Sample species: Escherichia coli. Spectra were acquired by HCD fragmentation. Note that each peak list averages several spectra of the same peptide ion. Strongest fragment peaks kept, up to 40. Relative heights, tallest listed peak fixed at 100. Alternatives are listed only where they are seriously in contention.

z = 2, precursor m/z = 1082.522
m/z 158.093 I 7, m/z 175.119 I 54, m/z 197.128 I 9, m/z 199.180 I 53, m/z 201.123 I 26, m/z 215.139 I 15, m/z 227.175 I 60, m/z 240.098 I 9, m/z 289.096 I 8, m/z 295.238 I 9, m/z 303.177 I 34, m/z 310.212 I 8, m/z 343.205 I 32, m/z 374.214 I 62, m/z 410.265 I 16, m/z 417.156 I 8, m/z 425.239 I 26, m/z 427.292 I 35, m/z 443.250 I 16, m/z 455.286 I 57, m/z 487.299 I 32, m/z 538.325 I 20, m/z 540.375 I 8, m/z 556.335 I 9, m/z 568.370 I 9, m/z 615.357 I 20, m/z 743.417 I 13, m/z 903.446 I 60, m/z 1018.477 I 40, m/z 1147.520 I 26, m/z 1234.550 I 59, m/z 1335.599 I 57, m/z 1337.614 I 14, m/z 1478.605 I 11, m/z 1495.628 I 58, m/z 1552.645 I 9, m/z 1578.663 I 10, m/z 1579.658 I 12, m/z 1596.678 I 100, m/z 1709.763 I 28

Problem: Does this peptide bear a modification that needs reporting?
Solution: Yes, the peptide carries carbamidomethylation on C7 and carbamidomethylation on C12.

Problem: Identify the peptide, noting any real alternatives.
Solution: ILDLLTC(+57.02)TSEDC(+57.02)QQLAQR (99%)

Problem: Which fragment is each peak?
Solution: y1-17 (158.093), y1 (175.119), LT-18 internal (197.128), a2 (199.180), LT internal (215.139), b2 (227.175), C(+57.02)Q internal (289.096), y2 (303.177), y3 (374.214), C(+57.02)QQ internal (417.156), a4 (427.292), DLLT internal (443.250), b4 (455.286), y4 (487.299), a5 (540.375), b5 (568.370), y5 (615.357), y6 (743.417), y7 (903.446), y8 (1018.477), y9 (1147.520), y10 (1234.550), y11 (1335.599), y12-17 (1478.605), y12 (1495.628), y13-18 (1578.663), y13-17 (1579.658), y13 (1596.678), y14 (1709.763)